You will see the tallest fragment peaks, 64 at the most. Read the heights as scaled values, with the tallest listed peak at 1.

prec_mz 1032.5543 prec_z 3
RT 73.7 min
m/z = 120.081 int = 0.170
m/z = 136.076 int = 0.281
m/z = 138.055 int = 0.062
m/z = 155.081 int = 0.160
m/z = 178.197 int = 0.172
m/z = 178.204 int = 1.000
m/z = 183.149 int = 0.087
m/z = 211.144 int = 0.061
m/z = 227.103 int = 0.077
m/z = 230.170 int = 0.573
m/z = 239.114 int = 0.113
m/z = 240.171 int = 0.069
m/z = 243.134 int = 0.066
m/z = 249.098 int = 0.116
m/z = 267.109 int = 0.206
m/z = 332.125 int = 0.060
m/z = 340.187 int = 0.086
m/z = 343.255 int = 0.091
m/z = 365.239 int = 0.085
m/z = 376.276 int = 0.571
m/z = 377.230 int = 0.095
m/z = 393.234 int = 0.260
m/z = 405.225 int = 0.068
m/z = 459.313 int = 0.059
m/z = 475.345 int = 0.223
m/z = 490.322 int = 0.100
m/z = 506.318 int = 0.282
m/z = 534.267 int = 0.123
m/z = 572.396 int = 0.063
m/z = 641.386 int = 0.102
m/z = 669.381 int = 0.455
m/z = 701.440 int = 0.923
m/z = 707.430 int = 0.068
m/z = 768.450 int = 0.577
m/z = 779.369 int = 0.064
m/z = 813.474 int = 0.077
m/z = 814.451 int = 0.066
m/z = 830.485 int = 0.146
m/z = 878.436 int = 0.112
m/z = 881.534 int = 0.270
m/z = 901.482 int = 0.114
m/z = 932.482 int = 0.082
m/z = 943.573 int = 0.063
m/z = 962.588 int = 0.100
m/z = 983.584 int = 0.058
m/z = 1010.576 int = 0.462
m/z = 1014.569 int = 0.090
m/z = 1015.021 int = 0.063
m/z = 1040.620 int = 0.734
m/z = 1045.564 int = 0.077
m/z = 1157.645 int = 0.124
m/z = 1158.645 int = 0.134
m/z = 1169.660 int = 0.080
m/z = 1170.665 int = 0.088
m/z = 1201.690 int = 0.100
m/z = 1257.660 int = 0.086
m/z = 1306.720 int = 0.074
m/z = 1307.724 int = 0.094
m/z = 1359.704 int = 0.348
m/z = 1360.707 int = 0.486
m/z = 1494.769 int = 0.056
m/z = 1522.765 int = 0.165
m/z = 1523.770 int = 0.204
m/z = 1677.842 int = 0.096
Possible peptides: {"[TMT6plex]-YLYVLEFSDYPGIHEPLEPEVK[TMT6plex]": "99%"}
Chemical formula: C142[13C]8H221N27[15N]2O41; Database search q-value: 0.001; Observed mass: 3094.641 Da; Order not fixed by the main ion series: S8-D9, P11-I13, P19-E20
Matched peaks: 120.081 -> Imm-F | 136.076 -> Imm-Y | 155.081 -> internal PG | 183.149 -> internal PL-CO | 211.144 -> internal PL | 227.103 -> internal EP | 230.170 -> tag ion | 239.114 -> internal HE-CO | 243.134 -> internal LE | 249.098 -> internal HE-H2O | 267.109 -> internal HE | 340.187 -> internal EPL | 365.239 -> a(1) | 376.276 -> y(1) | 393.234 -> b(1) | 405.225 -> internal PGIH | 475.345 -> y(2) | 506.318 -> b(2) | 534.267 -> internal PGIHE | 641.386 -> a(3) | 669.381 -> b(3) | 701.440 -> y(4) | 768.450 -> b(4) | 830.485 -> y(5) | 881.534 -> b(5) | 943.573 -> y(6) | 1010.576 -> b(6) | 1040.620 -> y(7) | 1157.645 -> b(7) | 1158.645 -> b(7) iso1 | 1169.660 -> y(8) | 1170.665 -> y(8) iso1 | 1306.720 -> y(9) | 1307.724 -> y(9) iso1 | 1359.704 -> b(9) | 1360.707 -> b(9) iso1 | 1494.769 -> a(10) | 1522.765 -> b(10) | 1523.770 -> b(10) iso1

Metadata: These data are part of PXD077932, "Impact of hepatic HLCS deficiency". Sample species: Mus musculus. Liver lysed in 8 M urea/TEAB, digested with LysC and trypsin, TMT 10-plex labelled, basic pH reverse-phase fractionation into 24 fractions, each run 2 h on Easy nLC 1200 with Orbitrap Fusion Lumos, HCD MS2. The protease used was trypsin. Run on Orbitrap Fusion Lumos, fragmented with HCD.